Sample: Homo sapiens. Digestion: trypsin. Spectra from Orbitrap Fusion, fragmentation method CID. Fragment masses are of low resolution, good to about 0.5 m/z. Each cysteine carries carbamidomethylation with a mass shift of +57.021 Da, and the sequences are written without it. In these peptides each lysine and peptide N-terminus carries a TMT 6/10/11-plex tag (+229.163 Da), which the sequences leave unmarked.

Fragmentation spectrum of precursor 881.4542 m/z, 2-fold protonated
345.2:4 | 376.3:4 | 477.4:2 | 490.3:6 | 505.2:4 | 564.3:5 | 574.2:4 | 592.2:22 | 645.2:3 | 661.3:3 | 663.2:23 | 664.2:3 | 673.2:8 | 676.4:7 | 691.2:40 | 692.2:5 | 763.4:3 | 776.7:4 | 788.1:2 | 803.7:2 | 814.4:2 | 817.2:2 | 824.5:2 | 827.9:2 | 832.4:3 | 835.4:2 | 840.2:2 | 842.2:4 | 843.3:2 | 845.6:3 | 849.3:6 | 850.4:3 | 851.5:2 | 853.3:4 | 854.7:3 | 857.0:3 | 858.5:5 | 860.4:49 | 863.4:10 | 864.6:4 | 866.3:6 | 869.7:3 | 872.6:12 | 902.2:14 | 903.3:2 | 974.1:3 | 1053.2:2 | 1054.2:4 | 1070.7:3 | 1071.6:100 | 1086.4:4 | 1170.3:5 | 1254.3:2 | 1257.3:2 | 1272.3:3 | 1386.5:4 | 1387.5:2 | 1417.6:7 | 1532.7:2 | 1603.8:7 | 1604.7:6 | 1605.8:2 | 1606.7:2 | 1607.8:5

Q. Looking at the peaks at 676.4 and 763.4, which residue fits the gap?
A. With a residue mass of 87.0, serine (S) matches the gap of 87.0.

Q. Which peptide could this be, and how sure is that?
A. DCSVPNPSWNK (near certain)

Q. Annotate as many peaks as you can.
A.
m/z 345.2: b1
m/z 376.3: y1
m/z 490.3: y2
m/z 505.2: b2
m/z 564.3: a3
m/z 574.2: b3-H2O
m/z 592.2: b3
m/z 663.2: a4
m/z 673.2: b4-H2O
m/z 676.4: y3
m/z 691.2: b4
m/z 692.2: b4 M+1
m/z 763.4: y4
m/z 860.4: y5
m/z 872.6: prec-H2O(2+)
m/z 902.2: b6
m/z 903.3: b6 M+1
m/z 1071.6: y7
m/z 1086.4: b8
m/z 1272.3: b9
m/z 1386.5: b10
m/z 1387.5: b10 M+1
m/z 1417.6: y10

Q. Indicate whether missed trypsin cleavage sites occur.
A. Missed sites: 0.

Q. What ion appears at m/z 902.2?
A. mz=902.2; ion=b6; description=the first 6 residues (DCSVPN), charge 1+